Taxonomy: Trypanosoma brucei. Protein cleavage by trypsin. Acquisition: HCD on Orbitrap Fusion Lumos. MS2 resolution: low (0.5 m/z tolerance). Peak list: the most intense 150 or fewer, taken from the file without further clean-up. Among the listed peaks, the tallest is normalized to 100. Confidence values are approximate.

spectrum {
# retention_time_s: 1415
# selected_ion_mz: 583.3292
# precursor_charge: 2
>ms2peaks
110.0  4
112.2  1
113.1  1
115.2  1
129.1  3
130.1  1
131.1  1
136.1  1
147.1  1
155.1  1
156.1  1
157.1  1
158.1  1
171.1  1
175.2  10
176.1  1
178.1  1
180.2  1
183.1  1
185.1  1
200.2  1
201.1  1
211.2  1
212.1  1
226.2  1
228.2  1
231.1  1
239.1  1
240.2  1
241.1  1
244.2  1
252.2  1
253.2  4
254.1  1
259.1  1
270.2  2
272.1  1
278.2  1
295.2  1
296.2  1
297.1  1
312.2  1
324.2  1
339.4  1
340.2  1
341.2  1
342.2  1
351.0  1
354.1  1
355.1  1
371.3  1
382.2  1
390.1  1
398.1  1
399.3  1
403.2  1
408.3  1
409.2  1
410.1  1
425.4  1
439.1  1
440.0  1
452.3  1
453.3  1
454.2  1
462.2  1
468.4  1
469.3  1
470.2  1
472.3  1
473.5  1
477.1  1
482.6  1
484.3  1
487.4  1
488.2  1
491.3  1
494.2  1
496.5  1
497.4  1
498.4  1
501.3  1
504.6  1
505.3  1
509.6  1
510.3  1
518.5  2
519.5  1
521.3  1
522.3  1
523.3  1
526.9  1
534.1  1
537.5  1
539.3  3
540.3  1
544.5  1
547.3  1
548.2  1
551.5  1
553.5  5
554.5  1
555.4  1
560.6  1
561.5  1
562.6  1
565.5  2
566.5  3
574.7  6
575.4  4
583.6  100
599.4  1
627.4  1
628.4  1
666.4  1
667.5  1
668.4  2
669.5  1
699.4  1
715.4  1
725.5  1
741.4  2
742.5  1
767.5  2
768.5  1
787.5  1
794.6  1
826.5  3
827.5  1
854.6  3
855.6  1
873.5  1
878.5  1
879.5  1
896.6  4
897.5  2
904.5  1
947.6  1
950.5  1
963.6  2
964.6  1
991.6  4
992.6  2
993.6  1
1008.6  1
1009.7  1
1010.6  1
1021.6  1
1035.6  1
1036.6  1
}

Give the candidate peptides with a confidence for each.
LREVENLHR
P(correct): 99%

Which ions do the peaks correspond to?
110.0 (imm H) | 157.1 (y1-H2O) | 175.2 (y1) | 252.2 (b2-H2O) | 253.2 (b2-NH3) | 270.2 (b2) | 295.2 (y2-NH3) | 312.2 (y2) | 382.2 (b3-NH3) | 399.3 (b3) | 425.4 (y3) | 496.5 (b8++) | 522.3 (y4-NH3) | 526.9 (y8++) | 539.3 (y4) | 540.3 (y4 M+1) | 574.7 (precursor-H2O++) | 627.4 (b5) | 628.4 (b5 M+1) | 668.4 (y5) | 669.5 (y5 M+1) | 741.4 (b6) | 742.5 (b6 M+1) | 767.5 (y6) | 768.5 (y6 M+1) | 854.6 (b7) | 855.6 (b7 M+1) | 878.5 (y7-H2O) | 879.5 (y7-H2O M+1) | 896.6 (y7) | 897.5 (y7 M+1) | 963.6 (a8) | 991.6 (b8) | 992.6 (b8 M+1) | 1035.6 (y8-NH3) | 1036.6 (y8-NH3 M+1)